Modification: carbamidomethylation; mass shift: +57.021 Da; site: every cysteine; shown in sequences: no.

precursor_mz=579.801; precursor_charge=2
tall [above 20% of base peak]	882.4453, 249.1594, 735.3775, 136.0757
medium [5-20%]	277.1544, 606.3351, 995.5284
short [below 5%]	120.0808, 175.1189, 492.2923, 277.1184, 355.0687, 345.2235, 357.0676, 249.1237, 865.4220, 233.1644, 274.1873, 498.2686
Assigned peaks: y1 175.1189; y2 274.1873; y3 345.2235; y4 492.2923; y5 606.3351; y6 735.3775; y7 882.4453; y8 995.5284; y8(2+) 498.2686; b2 277.1544; y7-NH3 865.4220; a2 249.1594; internal-FE-CO 249.1237; internal-FE 277.1184; imm F 120.0808; imm Y 136.0757
Putative peptide: YLFENFAVR (confidence 0.99)
Mods: none
Formula: C56H79N13O14
Share of listed intensity explained: 98%
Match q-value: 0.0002
Measured neutral mass: 1157.587 Da
Order taken from the database: none

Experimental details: The protease here was trypsin. These spectra were measured on Orbitrap Fusion Lumos. Fragment peaks have been charge-reduced to 1+ wherever their charge could be determined.